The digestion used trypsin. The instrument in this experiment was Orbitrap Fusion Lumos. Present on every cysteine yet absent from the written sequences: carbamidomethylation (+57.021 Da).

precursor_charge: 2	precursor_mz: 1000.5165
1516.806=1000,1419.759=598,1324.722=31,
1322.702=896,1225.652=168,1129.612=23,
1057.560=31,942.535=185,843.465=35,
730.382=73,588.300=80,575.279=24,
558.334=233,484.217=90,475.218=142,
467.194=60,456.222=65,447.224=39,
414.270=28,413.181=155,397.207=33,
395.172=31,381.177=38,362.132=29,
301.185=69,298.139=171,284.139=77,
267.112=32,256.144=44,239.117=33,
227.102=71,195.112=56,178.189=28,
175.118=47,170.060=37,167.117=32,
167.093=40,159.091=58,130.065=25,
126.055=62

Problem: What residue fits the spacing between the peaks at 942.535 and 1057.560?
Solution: The gap equals 115.025 and corresponds to aspartate (D), which has a residue mass of 115.027.

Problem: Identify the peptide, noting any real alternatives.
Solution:
- WPEAPPPPADVLGDAALQR (99%)

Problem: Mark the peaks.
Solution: y1 175.12 | y5 558.33 | y7 730.38 | y8 843.47 | y9 942.54 | y10 1057.56 | y12 1225.65 | y13 1322.70 | y14 1419.76 | y15 1516.81 | b2 284.14 | b3 413.18 | b4 484.22 | b3-H2O 395.17 | a2 256.14 | a4 456.22 | internal-PP-CO 167.12 | internal-PP 195.11 | internal-PE 227.10 | internal-PEA 298.14 | internal-PPAD 381.18 | internal-PPPPAD 575.28 | immonium W 159.09